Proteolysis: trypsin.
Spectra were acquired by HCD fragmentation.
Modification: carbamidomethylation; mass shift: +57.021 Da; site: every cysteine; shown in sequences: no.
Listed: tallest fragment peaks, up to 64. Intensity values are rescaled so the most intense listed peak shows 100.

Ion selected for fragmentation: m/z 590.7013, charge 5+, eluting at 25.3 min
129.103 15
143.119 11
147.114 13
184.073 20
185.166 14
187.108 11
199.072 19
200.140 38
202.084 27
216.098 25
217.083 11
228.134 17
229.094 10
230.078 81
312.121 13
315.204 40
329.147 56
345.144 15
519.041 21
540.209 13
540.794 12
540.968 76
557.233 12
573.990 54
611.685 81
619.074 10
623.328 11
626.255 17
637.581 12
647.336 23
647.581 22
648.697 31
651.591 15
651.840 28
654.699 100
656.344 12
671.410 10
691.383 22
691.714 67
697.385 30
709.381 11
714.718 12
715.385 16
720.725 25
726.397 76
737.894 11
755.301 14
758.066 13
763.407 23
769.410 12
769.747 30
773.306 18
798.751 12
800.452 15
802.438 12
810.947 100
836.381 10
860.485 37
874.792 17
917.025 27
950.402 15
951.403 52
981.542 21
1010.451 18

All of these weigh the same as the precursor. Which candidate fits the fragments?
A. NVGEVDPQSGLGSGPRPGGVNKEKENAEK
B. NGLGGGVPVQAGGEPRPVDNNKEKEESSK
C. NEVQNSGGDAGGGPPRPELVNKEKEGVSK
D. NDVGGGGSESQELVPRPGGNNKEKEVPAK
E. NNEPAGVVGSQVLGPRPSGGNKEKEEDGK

Option D: NDVGGGGSESQELVPRPGGNNKEKEVPAK.

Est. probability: 0.99
Annotation:
129.103  y1-H2O
147.114  y1
199.072  int(SE-H2O)
200.140  y2-H2O
202.084  a2
216.098  int(SQ)
217.083  int(SE)
229.094  int(NN)
230.078  b2
312.121  b3-NH3
315.204  y3
329.147  b3
345.144  int(ESQ)
540.209  b7-NH3
540.968  y15³⁺
557.233  b7
573.990  y16³⁺
611.685  y17³⁺
626.255  b8-H2O
654.699  y18³⁺
671.410  y6
697.385  y19³⁺
726.397  y20³⁺
755.301  b9-H2O
769.410  y21³⁺
769.747  y21³⁺ 13C
773.306  b9
800.452  y7
802.438  y15-NH3²⁺
810.947  y15²⁺
860.485  y16²⁺
917.025  y17²⁺
981.542  y18²⁺